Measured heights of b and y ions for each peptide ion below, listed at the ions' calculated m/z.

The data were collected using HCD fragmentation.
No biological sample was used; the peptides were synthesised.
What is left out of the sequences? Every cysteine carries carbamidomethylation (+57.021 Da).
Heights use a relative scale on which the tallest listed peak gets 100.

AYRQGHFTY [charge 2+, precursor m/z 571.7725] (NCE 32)
182.081 [15] "y1"
235.108 [2] "b2"
283.129 [28] "y2"
284.132 [3] "y4^2"
357.178 [91] "b6^2"
391.209 [9] "b3"
430.197 [2] "y3"
430.712 [50] "b7^2"
481.236 [40] "b8^2"
519.267 [3] "b4"
567.256 [2] "y4"
576.289 [16] "b5"
713.348 [100] "b6"
752.336 [1] "y6"
860.416 [16] "b7"
908.437 [7] "y7"
961.464 [1] "b8"

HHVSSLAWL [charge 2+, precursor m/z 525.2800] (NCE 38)
132.102 [32] "y1"
274.632 [2] "b5^2"
275.125 [100] "b2"
318.181 [25] "y2"
331.174 [3] "b6^2"
374.194 [36] "b3"
461.226 [13] "b4"
548.258 [34] "b5"
661.342 [45] "b6"
732.379 [91] "b7"
918.458 [3] "b8"

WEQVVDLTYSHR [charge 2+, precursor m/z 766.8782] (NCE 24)
175.119 [10] "y1"
312.178 [8] "y2"
316.129 [37] "b2"
399.210 [20] "y3"
444.188 [60] "b3"
495.754 [1] "y8^2"
543.256 [49] "b4"
545.288 [3] "y9^2"
562.273 [23] "y4"
609.317 [72] "y10^2"
642.325 [23] "b5"
663.321 [32] "y5"
673.839 [21] "y11^2"
776.405 [35] "y6"
870.436 [8] "b7"
891.432 [88] "y7"
971.483 [4] "b8"
990.500 [100] "y8"
1089.569 [45] "y9"
1217.627 [34] "y10"
1346.670 [4] "y11"
1358.638 [1] "b11"